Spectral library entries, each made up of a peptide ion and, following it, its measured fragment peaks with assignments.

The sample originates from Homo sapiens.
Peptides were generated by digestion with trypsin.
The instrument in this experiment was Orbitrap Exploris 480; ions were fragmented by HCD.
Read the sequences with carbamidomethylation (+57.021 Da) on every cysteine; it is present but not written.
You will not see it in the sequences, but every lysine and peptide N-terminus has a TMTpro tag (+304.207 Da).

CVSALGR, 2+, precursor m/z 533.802
110.0710|155 112.0866|738[immonium R-NH3] 115.0862|326 116.0704|367 136.0754|157 158.0920|1347[y1-NH3] 172.1077|374 173.0916|169 175.1185|3121[y1] 215.1134|1036[y2-NH3]
230.1696|903 232.1397|588[y2] 232.1763|194 233.1796|194 240.1335|159 305.2137|480[tag ion] 317.1700|775 323.2243|174 326.1753|339 328.1971|649[y3-NH3]
345.2242|297[y3] 352.6888|210 374.2362|166 399.2347|201[y4-NH3] 416.2606|465[y4] 437.2497|235[a1] 465.2440|1074[b1] 503.2915|553[y5] 524.7968|475[parent-H2O++] 536.3180|161[a2]
564.3119|729[b2] 602.3597|937[y6] 633.3337|612[b3-H2O] 651.3441|1436[b3] 681.3459|145 694.3851|448[a4] 704.3709|472[b4-H2O] 722.3805|2765[b4] 762.3911|541 807.4701|192[a5]
815.4576|162 819.4110|362 819.4688|208 821.4709|228 834.4233|250 835.4683|872[b5] 837.4347|1361 888.4385|598 889.4373|618 891.4485|445
892.4405|759 893.4515|937 894.4552|1347 905.4610|3326 906.4616|5677 908.4706|3522 909.4720|5652 910.4744|9950 911.4780|10000 934.4566|361
936.4641|428 937.4654|442 938.4689|808 940.4748|635
Assignment confidence: firm

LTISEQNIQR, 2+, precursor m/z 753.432
110.0711|600 112.0867|460[immonium R-NH3] 120.0805|561 136.0754|551 143.0811|535 158.0921|709[y1-NH3] 171.0759|1040 175.1185|3930[y1] 217.0815|491 230.1695|1934
232.1763|712 233.1795|832 240.0977|679 244.0921|500 245.1124|559 277.2232|586 286.1497|970[y2-NH3] 300.1183|531 303.1771|1122[y2] 305.2135|2684[tag ion]
323.2241|2333 388.2870|537 390.3029|1451[a1] 418.2974|2478[b1] 420.6854|456 432.2191|482 451.3185|839 475.3189|601 513.2781|554[y4-NH3] 519.3441|1324[b2]
632.4280|1377[b3] 658.3609|2071[y5] 676.3923|529 690.3025|930 719.4593|756[b4] 733.4149|1051 744.4290|474[parent-H2O++] 760.4518|483 805.3289|1443 832.4821|995
840.3647|852 848.5031|1399[b5] 874.4341|1322[y7] 918.4147|595 976.5607|640[b6] 987.5180|1356[y8] 1088.5673|2845[y9] 1090.6042|1197[b7] 1201.6541|1026 1203.6855|455[b8]
1276.6941|1199 1327.7058|922 1328.6960|1172 1330.7130|737 1332.7169|972 1333.7163|981 1344.7223|5161 1345.7224|8912 1348.7344|5523 1349.7375|6145
1350.7422|10000 1373.7227|469 1376.7295|565 1379.7379|503
Assignment confidence: firm